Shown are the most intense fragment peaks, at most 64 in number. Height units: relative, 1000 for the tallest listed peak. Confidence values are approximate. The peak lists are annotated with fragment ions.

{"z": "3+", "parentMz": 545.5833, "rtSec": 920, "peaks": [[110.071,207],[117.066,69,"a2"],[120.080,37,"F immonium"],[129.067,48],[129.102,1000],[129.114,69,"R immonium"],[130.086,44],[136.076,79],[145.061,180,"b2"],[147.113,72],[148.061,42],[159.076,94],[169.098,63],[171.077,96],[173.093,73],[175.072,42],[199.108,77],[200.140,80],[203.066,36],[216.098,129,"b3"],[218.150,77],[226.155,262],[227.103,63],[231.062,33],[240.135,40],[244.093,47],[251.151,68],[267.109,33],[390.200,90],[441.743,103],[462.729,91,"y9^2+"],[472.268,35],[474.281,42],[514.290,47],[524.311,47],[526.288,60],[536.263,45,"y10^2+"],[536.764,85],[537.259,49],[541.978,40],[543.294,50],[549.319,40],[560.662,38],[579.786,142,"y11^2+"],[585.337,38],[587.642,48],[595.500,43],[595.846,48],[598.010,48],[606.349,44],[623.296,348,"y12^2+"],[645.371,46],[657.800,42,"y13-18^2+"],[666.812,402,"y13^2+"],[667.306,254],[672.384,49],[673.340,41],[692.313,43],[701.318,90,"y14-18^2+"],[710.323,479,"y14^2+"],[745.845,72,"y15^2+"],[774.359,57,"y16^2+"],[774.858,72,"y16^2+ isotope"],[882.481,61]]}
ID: SGASSSSFSSSRASSSR - high, 99%
Chemical formula: C62H103N23O29 | Calculated monoisotopic mass: 1633.7292 Da | Mass error: -0.7 ppm | Matched intensity: 36% | Bonds covered: 8 of 16 | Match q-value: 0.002 | Observed mass: 1633.728 Da | Order not shown by the fragments: S9-R17

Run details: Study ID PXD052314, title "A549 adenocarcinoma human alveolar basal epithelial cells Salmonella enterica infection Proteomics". The study's record names Escherichia coli and Homo sapiens. The sample: strain: A549; material: cells. These peptides were analyzed without prior protease digestion. The mass spectrometer used was Orbitrap Exploris 480, with HCD as the fragmentation method.